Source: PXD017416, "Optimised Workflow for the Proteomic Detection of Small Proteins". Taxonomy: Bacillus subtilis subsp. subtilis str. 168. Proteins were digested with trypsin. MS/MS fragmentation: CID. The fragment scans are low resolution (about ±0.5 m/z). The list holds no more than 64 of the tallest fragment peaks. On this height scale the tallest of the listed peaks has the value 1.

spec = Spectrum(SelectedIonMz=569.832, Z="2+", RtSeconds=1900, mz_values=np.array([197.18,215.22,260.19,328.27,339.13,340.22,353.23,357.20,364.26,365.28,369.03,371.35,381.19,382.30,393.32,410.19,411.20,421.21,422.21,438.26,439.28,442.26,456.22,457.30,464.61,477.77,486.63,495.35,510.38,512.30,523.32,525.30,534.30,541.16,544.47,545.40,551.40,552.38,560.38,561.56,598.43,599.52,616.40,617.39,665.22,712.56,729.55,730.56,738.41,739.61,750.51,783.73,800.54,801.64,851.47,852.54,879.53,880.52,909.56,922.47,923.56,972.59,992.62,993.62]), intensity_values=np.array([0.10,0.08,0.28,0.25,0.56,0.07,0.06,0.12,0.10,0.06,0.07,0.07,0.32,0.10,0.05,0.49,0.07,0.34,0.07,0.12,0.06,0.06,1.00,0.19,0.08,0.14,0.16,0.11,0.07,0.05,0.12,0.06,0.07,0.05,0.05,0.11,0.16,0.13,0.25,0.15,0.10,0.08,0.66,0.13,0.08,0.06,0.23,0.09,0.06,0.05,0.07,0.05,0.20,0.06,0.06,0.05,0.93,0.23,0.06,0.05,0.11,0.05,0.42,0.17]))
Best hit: [Gln->pyro-Glu]-QVQAIAREIK (0.99)
Elemental formula: C50H87N15O15; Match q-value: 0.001; Protein match: Ribosomal silencing factor RsfS (rsfS, P54457); Organism: Bacillus subtilis; Measured neutral mass: 1137.649 Da; Stretches of unproven order: Q1-Q3
Fragment matches:
260.19  y2
339.13  b3
371.35  y3-H2O
393.32  b4-NH3
410.19  b4
411.20  b4 isotope
495.35  a5
523.32  b5
545.40  y4
598.43  y5-H2O
616.40  y5
617.39  y5 isotope
712.56  y6-NH3
729.55  y6
730.56  y6 isotope
750.51  b7
800.54  y7
801.64  y7 isotope
851.47  a8
879.53  b8
880.52  b8 isotope
992.62  b9
993.62  b9 isotope